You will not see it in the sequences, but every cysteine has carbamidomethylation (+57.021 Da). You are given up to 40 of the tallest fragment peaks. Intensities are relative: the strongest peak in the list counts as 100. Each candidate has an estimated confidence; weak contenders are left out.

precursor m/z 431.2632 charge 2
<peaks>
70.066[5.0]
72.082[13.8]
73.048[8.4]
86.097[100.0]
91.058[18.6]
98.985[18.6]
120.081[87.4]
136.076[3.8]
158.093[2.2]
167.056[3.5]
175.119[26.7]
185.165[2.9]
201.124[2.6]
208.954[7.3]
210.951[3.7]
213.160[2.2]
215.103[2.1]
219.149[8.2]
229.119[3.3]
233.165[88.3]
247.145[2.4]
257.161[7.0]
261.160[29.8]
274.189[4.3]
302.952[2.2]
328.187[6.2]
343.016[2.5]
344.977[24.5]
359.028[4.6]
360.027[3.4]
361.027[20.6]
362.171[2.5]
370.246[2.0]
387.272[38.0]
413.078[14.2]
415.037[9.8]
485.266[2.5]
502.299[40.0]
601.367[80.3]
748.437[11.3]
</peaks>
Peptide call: LFVDIVR (secure, 99%)
Formula: C41H68N10O10; Monoisotopic mass: 860.5120 Da; Matched intensity: 79%; Backbone bonds with an ion: 6 of 6; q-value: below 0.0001; Species: Frankia alni; Neutral mass: 860.512 Da; Residues whose order the peaks leave open: none
Fragment annotation:
- 175.12: y(1)
- 274.19: y(2)
- 387.27: y(3)
- 502.30: y(4)
- 601.37: y(5)
- 748.44: y(6)
- 261.16: b(2)
- 158.09: y(1)-NH3
- 257.16: y(2)-NH3
- 370.25: y(3)-NH3
- 233.17: a(2)
- 185.17: int IV-CO
- 201.12: int DI-CO
- 213.16: int IV
- 215.10: int VD
- 219.15: int FV-CO
- 229.12: int DI
- 247.15: int FV
- 328.19: int VDI
- 362.17: int FVD
- 72.08: immonium V
- 86.10: immonium L/I
- 120.08: immonium F

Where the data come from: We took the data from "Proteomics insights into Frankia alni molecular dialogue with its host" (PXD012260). Species sampled: Frankia alni ACN14a. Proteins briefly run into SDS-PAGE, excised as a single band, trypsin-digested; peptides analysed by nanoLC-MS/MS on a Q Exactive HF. Recorded for this sample: strain: ACN14a. The proteins had been digested by trypsin.